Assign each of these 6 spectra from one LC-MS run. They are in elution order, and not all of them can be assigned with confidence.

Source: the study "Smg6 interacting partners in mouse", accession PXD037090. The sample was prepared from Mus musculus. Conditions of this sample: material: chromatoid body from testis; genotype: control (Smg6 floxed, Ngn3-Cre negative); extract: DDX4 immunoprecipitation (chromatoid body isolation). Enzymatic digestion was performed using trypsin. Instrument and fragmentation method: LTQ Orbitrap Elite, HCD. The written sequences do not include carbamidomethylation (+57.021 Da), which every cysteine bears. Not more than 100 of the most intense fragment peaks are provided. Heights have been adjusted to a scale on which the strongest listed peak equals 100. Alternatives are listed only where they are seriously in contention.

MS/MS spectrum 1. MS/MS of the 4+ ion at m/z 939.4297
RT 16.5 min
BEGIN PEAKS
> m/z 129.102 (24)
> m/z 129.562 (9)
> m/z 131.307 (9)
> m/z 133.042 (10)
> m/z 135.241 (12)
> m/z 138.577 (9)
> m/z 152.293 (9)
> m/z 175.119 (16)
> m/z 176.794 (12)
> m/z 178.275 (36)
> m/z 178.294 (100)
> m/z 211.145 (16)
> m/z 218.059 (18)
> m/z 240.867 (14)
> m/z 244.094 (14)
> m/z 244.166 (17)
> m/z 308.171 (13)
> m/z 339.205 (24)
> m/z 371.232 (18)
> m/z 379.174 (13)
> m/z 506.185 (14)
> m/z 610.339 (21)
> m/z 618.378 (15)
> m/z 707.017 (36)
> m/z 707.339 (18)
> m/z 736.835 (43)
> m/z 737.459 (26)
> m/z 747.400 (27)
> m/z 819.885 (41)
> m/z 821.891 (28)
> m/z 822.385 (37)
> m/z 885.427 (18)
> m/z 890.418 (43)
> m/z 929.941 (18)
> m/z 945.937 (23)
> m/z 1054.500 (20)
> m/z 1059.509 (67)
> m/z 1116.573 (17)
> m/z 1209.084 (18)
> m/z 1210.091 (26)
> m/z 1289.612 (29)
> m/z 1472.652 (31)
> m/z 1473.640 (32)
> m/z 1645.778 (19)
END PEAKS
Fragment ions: 175.119 [y1+ +R], 610.339 [y5+], 747.400 [y6+ +H], 1472.652 [y12+], 736.835 [y12++], 821.891 [y14++ +GL], 890.418 [y15++ +H], 1059.509 [y18++ +PLQ], 1209.084 [y21++ +GEL], 218.059 [b2+ +GC], 945.937 [y16-NH3++], 308.171 [int(HGL)], 339.205 [int(PLQ)], 379.174 [int(PGHS)], 133.042 [imm C(cam)], 822.385 [y14++ 13C]
Rank 1: GCPGHSPQDQLCGELPLQHGLPEACHMHVQHAR as its M+1 isotope
Conf.: 80%
Alternatives: none of these (prob. 20%)
Measured neutral mass: 3753.690 Da (M+1 peak)

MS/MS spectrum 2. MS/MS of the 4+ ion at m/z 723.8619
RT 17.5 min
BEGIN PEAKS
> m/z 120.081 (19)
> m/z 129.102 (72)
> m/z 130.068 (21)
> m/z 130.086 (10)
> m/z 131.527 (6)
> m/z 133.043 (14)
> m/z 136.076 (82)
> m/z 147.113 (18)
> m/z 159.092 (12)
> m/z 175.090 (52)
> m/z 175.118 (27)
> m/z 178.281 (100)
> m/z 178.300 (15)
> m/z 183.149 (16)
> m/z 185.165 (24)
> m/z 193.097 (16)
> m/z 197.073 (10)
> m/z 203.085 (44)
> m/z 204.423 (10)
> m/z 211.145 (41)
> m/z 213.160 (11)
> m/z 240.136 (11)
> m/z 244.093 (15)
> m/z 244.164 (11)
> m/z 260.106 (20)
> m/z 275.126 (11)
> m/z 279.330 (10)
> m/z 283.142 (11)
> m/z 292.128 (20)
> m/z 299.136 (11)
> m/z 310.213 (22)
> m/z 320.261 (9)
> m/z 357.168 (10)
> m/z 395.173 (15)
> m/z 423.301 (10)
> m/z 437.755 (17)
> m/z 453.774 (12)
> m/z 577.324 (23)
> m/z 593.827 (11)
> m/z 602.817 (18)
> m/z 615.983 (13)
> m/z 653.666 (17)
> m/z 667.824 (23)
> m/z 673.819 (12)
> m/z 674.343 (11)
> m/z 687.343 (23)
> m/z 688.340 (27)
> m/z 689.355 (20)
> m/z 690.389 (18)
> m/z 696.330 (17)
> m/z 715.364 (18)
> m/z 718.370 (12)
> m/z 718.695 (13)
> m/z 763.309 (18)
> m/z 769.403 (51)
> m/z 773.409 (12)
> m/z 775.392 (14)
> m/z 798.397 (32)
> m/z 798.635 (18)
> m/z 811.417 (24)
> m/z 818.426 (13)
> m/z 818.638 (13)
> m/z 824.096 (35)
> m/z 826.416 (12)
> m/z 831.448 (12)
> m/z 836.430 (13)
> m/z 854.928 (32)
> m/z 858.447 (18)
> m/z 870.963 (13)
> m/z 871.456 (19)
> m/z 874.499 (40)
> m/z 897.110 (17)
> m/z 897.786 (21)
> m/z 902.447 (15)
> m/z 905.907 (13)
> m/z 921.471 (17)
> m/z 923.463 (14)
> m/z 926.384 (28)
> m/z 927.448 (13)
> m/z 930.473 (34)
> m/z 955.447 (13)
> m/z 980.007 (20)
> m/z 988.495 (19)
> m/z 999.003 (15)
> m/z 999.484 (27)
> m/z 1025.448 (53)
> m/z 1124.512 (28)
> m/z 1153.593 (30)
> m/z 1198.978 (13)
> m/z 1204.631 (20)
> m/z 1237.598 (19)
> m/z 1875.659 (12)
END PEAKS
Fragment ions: 147.113 [y1+ +K], 577.324 [y5+], 811.417 [y15++], 930.473 [y17++ +HT], 999.003 [y18++ +H], 1153.593 [y21++ +PLV], 769.403 [y21+++], 897.110 [y24+++ +GYY], 203.085 [b2+ +MA], 260.106 [b3+ +G], 129.102 [y1-H2O+], 130.086 [y1-NH3+], 130.068 [y2-NH3++], 674.343 [y12-NH3++], 921.471 [y17-H2O++], 927.448 [b17-H2O++], 175.090 [a2+], 292.128 [int(AGY)], 310.213 [int(PLV)], 136.076 [imm Y]
Rank 1: MAGYYPLVHHTLGSQDTDSKIISTEK as its M+1 isotope
Conf.: 90%
Alternatives: none in contention
Monoisotopic mass: 2890.4171 Da
Backbone bonds with an ion: 8 of 25
Measured neutral mass: 2891.418 Da (M+1 peak)

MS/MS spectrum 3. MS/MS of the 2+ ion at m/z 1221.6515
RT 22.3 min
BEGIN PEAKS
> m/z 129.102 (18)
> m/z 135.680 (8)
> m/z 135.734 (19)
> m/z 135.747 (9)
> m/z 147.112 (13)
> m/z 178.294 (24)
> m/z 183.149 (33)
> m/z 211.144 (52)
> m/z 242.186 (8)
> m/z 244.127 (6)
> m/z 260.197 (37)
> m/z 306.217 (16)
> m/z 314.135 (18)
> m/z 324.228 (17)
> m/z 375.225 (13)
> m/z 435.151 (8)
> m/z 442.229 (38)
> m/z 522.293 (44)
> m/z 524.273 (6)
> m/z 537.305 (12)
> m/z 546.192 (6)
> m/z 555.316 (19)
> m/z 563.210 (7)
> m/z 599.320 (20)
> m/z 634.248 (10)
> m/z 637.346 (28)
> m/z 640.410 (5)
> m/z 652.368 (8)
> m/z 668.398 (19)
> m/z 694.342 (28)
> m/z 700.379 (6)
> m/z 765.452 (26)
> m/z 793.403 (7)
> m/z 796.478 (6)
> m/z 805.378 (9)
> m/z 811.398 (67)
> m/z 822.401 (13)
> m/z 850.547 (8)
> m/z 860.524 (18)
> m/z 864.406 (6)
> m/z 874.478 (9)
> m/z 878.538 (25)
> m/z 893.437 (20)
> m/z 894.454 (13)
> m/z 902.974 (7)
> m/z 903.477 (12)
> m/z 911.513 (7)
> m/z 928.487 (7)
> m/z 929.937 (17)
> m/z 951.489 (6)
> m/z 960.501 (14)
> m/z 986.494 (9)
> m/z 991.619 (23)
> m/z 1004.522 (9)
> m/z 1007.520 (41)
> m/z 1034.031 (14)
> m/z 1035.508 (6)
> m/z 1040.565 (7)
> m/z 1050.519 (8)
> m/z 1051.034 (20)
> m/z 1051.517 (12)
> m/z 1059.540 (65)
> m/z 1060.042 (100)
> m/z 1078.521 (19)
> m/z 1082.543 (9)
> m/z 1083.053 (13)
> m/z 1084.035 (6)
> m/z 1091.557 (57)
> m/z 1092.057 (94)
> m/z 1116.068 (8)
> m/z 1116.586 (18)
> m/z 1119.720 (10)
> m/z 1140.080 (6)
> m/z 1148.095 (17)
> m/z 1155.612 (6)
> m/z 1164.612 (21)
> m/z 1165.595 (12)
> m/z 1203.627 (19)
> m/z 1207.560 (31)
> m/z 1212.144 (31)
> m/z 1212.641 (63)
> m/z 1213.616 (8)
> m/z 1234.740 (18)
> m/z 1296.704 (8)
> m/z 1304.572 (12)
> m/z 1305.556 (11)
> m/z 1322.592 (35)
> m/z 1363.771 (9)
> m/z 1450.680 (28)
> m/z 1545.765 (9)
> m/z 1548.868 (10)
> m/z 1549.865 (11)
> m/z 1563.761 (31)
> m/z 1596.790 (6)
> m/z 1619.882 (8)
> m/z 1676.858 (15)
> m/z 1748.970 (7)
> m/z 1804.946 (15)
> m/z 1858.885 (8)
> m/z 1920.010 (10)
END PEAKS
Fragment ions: 147.112 [y1+ +K], 260.197 [y2+ +I], 375.225 [y3+ +D], 522.293 [y4+ +F], 694.342 [y6+ +GD], 822.401 [y7+ +Q], 893.437 [y8+ +A], 1078.521 [y10+ +GQ], 1207.560 [y11+ +E], 1322.592 [y12+ +D], 1450.680 [y13+ +K], 1563.761 [y14+ +L], 1676.858 [y15+ +I], 902.974 [y16++ +K], 1059.540 [y19++ +PTD], 1116.068 [y20++ +L], 1164.612 [y21++ +P], 211.144 [b2+ +LP], 324.228 [b3+ +L], 637.346 [b6+ +PTD], 765.452 [b7+ +K], 878.538 [b8+ +I], 991.619 [b9+ +L], 1119.720 [b10+ +K], 1234.740 [b11+ +D], 1363.771 [b12+ +E], 1548.868 [b14+ +GQ], 1619.882 [b15+ +A], 874.478 [b16++ +Q], 1920.010 [b18+ +GD], 960.501 [b18++], 1034.031 [b19++ +F], 1091.557 [b20++ +D], 1148.095 [b21++ +I], 129.102 [y1-H2O+], 242.186 [y2-H2O+], 805.378 [y7-NH3+], 1304.572 [y12-H2O+], 1305.556 [y12-NH3+], 1545.765 [y14-H2O+], 894.454 [y16-NH3++], 1050.519 [y19-H2O++], 1051.034 [y19-NH3++], 1155.612 [y21-H2O++], 306.217 [b3-H2O+], 860.524 [b8-H2O+], 951.489 [b18-H2O++], 1082.543 [b20-H2O++], 1083.053 [b20-NH3++], 183.149 [a2+], 1212.144 [precursor-H2O++], 1212.641 [precursor-NH3++], 244.127 [int(DK)], 314.135 [int(PTD)], 435.151 [int(GDFD)], 442.229 [int(PTDK)], 524.273 [int(PLPTD)], 555.316 [int(PTDKI)], 652.368 [int(PLPTDK)], 668.398 [int(PTDKIL)], 903.477 [y16++ 13C], 1060.042 [y19++ 13C], 1092.057 [b20++ 13C], 1549.865 [b14+ 13C]
Rank 1: LPLPTDKILKDEGQAQGDFDIK as its M+1 isotope
Conf.: 99%
Alternatives: none in contention
Monoisotopic mass: 2440.2850 Da
Backbone bonds with an ion: 17 of 21
Measured neutral mass: 2441.288 Da (M+1 peak)

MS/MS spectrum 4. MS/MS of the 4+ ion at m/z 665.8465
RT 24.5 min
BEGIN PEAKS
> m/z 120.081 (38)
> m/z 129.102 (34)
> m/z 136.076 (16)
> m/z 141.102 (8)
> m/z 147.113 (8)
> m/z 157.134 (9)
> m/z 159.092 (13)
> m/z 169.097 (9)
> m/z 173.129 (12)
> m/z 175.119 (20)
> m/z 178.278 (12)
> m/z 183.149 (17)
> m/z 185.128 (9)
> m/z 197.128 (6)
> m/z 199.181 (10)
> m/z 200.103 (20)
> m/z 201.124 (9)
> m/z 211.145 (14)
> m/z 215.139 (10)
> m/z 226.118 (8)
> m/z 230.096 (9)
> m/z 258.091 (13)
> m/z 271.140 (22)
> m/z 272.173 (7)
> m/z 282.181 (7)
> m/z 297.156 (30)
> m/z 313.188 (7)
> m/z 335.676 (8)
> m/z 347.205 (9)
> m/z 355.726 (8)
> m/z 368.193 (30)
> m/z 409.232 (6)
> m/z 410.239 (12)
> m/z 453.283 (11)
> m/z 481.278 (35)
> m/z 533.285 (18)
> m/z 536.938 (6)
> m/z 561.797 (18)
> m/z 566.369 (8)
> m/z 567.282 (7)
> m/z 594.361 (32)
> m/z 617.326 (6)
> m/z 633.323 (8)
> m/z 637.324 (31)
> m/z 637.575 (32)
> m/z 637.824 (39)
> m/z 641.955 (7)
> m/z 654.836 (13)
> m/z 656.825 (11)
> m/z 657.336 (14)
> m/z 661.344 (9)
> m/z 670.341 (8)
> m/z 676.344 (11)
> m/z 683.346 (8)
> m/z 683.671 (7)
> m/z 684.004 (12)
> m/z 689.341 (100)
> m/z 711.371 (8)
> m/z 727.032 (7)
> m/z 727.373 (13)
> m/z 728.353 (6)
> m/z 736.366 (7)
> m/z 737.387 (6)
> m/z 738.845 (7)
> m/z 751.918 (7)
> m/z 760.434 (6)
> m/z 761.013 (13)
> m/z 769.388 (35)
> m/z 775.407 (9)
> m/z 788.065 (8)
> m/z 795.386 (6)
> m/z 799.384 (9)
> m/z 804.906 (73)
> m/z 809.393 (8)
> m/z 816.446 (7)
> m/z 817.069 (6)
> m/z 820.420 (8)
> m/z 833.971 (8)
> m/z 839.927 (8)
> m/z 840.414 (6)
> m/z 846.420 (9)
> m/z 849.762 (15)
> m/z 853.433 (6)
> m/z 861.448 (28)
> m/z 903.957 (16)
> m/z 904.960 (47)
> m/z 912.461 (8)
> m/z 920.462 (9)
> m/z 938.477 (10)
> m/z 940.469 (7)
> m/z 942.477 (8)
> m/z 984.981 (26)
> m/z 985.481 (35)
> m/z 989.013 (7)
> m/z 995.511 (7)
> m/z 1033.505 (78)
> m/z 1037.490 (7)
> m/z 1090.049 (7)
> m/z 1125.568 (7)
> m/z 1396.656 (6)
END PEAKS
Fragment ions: 175.119 [y1+ +R], 347.205 [y3+ +TA], 533.285 [y4+ +W], 670.341 [y5+ +H], 335.676 [y5++], 799.384 [y6+ +E], 676.344 [y11++], 769.388 [y12++ +W], 804.906 [y13++ +A], 536.938 [y13+++], 861.448 [y14++ +L], 904.960 [y15++ +S], 984.981 [y16++ +C], 1033.505 [y17++ +P], 689.341 [y17+++], 1090.049 [y18++ +I], 727.032 [y18+++], 1125.568 [y19++ +A], 817.069 [y21+++ +AQ], 637.324 [y22++++ +P], 211.145 [b2+ +LP], 282.181 [b3+ +A], 410.239 [b4+ +Q], 481.278 [b5+ +A], 594.361 [b6+ +I], 938.477 [b9+ +PCS], 995.511 [b18++], 920.462 [b9-H2O+], 183.149 [a2+], 453.283 [a5+], 566.369 [a6+], 661.344 [precursor-NH3++++], 141.102 [int(PA-CO)], 157.134 [int(AI-CO)], 169.097 [int(PA)], 173.129 [int(SL-CO)], 185.128 [int(AI)], 200.103 [int(AQ)], 201.124 [int(SL)], 230.096 [int(PC-CO)], 258.091 [int(PC)], 271.140 [int(AQA)], 297.156 [int(PAQ)], 313.188 [int(QAI)], 368.193 [int(PAQA)], 159.092 [imm W], 637.575 [y22++++ 13C], 637.824 [y22++++ 13C2], 727.373 [y18+++ 13C], 985.481 [y16++ 13C]
Rank 1: LPAQAIPCSLAWVRPAEEHWTAR as its M+1 isotope
Conf.: 99%
Alternatives: none in contention
Monoisotopic mass: 2658.3489 Da
Backbone bonds with an ion: 17 of 22
Measured neutral mass: 2659.357 Da (M+1 peak)

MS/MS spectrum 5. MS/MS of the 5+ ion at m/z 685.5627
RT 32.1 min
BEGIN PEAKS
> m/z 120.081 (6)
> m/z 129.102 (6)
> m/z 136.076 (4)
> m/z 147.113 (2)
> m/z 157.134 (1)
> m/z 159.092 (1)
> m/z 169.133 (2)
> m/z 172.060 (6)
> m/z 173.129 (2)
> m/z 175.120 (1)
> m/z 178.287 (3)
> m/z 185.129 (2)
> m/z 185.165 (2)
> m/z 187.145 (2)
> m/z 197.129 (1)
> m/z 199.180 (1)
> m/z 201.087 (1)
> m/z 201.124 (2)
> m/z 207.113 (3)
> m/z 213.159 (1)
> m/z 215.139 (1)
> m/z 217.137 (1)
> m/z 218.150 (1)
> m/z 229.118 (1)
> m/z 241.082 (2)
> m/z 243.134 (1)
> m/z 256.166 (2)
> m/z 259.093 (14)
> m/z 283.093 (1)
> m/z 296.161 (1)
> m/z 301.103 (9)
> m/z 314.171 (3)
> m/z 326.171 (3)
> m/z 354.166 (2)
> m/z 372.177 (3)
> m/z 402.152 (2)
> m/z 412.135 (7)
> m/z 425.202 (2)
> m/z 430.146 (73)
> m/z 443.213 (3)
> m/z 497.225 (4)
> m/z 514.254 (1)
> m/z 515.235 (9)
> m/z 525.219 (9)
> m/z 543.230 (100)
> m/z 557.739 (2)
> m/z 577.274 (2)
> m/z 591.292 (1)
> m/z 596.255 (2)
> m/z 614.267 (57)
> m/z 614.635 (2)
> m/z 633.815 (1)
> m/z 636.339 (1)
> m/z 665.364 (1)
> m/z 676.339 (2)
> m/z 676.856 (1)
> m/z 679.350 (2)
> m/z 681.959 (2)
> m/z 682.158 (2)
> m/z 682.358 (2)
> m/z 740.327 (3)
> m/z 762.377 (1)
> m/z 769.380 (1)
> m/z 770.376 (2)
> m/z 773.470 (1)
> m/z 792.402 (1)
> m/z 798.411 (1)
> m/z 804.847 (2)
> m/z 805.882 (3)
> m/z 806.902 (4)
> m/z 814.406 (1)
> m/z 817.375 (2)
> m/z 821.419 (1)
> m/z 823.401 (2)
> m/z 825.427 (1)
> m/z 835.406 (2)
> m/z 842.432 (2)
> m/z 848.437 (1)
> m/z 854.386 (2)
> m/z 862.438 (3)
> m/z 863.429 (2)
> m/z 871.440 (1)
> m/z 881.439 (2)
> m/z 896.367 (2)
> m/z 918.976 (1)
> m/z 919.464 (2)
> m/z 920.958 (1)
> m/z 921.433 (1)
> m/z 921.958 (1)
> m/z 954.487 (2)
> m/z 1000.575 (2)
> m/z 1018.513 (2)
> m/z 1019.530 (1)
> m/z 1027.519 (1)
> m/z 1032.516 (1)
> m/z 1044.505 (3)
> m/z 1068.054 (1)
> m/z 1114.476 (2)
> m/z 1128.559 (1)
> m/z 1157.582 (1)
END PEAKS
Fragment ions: 147.113 [y1+ +K], 218.150 [y2+ +A], 665.364 [y6+], 881.439 [y8+ +SE], 1044.505 [y9+ +Y], 1157.582 [y10+ +L], 798.411 [y21+++], 814.406 [b14++], 1027.519 [b18++], 129.102 [y1-H2O+], 201.124 [y2-NH3+], 296.161 [y5-NH3++], 863.429 [y8-H2O+], 676.856 [y12-NH3++], 805.882 [b14-NH3++], 862.438 [b15-NH3++], 918.976 [b16-NH3++], 954.487 [b17-NH3++], 1018.513 [b18-H2O++], 1068.054 [b19-H2O++], 681.959 [precursor-NH3^5], 120.081 [imm F], 136.076 [imm Y], 682.158 [precursor-NH3^5 13C], 682.358 [precursor-NH3^5 13C2]
Rank 1: QLFRPVAMSRPDNDLIAEVILYSEGFKDAK as its M+1 isotope
Conf.: 90%
Alternatives: none in contention
Monoisotopic mass: 3421.7704 Da
Backbone bonds with an ion: 9 of 29
Measured neutral mass: 3422.777 Da (M+1 peak)

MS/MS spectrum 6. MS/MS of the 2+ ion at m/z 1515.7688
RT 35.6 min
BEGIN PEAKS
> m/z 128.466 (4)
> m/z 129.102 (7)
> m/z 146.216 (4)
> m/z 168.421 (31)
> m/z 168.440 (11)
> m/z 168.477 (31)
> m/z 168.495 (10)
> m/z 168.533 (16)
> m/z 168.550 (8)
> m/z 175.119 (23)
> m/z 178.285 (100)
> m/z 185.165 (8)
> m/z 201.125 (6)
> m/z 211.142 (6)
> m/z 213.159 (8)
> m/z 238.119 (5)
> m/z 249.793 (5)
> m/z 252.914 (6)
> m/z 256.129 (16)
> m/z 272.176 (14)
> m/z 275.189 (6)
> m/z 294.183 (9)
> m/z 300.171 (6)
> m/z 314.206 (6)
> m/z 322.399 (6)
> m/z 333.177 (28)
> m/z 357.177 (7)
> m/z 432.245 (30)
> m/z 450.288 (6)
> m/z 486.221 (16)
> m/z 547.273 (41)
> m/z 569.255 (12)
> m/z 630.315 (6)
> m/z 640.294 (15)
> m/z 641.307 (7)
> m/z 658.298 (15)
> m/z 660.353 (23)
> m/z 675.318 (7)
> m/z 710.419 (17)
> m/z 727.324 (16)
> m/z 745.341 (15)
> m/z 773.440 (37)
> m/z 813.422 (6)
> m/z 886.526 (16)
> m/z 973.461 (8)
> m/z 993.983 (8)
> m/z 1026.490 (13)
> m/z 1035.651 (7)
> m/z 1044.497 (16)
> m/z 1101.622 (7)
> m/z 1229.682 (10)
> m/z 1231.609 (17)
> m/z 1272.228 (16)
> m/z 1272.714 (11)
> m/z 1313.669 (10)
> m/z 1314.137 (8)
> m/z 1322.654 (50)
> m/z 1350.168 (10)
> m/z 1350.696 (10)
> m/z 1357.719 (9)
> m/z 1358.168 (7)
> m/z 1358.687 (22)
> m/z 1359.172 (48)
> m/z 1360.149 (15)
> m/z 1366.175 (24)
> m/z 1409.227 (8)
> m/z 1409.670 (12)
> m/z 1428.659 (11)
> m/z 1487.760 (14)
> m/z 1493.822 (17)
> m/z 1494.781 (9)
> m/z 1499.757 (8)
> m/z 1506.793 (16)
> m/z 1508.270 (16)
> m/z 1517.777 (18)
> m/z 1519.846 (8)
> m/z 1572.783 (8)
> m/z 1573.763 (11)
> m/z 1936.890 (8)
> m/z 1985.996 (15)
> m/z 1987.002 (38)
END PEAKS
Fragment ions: 333.177 [y3+ +GEK], 432.245 [y4+ +V], 547.273 [y5+ +D], 660.353 [y6+ +I], 773.440 [y7+ +L], 886.526 [y8+ +L], 1229.682 [y11+ +ETL], 1517.777 [y13+ +CQ], 1985.996 [y17+], 300.171 [b2+ +WI], 973.461 [b9+], 1044.497 [b10+ +A], 129.102 [y1-H2O+], 1499.757 [y13-H2O+], 1026.490 [b10-H2O+], 272.176 [a2+], 238.119 [int(PGT-H2O)], 256.129 [int(PGT)], 357.177 [int(PGTT)], 486.221 [int(PGTTE)], 1987.002 [y17+ 13C]
Rank 1: WISPGTTETAPEEICQETLLLIDVGEK as its M+1 isotope
Conf.: 75%
Alternatives: WISPGTTETAPEEICQ(deam)ETLLLIDVGEK (prob. 15%)
Either deamidation, or the instrument picked a heavier isotope.
Measured neutral mass: 3029.523 Da (M+1 peak)